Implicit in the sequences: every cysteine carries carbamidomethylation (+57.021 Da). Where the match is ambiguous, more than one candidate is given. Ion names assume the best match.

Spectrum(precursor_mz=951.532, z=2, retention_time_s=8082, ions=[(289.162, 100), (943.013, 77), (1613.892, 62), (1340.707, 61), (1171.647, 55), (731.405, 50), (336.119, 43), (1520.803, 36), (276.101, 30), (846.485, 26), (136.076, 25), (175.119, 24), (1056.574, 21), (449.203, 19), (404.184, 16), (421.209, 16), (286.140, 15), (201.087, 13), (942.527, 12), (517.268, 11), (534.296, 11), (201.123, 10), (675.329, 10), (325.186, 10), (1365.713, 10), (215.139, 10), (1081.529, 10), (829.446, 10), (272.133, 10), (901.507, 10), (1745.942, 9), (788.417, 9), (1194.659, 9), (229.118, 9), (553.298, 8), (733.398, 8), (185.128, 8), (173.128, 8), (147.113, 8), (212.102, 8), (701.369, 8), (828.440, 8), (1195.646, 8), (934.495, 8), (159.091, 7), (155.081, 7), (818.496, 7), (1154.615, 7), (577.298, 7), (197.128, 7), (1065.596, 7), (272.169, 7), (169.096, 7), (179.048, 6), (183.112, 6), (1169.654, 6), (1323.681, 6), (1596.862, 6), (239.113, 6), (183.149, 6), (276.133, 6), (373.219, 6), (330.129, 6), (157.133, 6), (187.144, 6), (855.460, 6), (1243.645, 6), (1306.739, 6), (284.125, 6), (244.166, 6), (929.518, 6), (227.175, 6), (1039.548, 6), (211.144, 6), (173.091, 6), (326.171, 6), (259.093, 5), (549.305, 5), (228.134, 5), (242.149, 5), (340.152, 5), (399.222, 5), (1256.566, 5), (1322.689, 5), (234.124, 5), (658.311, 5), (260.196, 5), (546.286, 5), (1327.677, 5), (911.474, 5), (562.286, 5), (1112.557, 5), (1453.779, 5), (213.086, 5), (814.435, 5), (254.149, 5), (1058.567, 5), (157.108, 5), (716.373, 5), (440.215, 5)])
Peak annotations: 136.076 is imm(Y); 157.108 is y1-H2O; 173.128 is LS-CO internal; 175.119 is y1; 183.112 is LS-H2O internal; 183.149 is IP-CO internal; 187.144 is LT-CO internal; 197.128 is LT-H2O internal; 201.123 is LS internal; 211.144 is IP internal; 215.139 is LT internal; 229.118 is LN(deam) internal; 272.133 is y2-NH3; 289.162 is y2; 326.171 is PLN(deam) internal; 517.268 is y4; 716.373 is b6-NH3; 731.405 is y6; 733.398 is b6; 846.485 is b7; 855.460 is b15-H2O^2; 942.527 is p-H2O^2; 943.013 is p-NH3^2; 1039.548 is y9-NH3; 1056.574 is y9; 1154.615 is b10-NH3; 1169.654 is y10; 1171.647 is b10; 1596.862 is b14-NH3; 1613.892 is b14; 1745.942 is y15
Candidate: RLSYNVIPLN(deam)LTLDNR
Probability: 99%
Lower-ranked matches: none close
PTMs: deamidation on N10; Backbone bonds with an ion: 7 of 15; Source protein: Gamma-aminobutyric acid receptor subunit beta-2 (Gabrb2, P63137); Taxon: Mus musculus; Observed mass: 1901.049 Da; Residues the ladder does not order: L2-V6, P8-N10, L11-T12, L13-D14

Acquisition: The material is from Mus musculus. The sample: genotype: wild type. Digestion protease: trypsin. Instrument: Q Exactive Plus (fragmentation by HCD).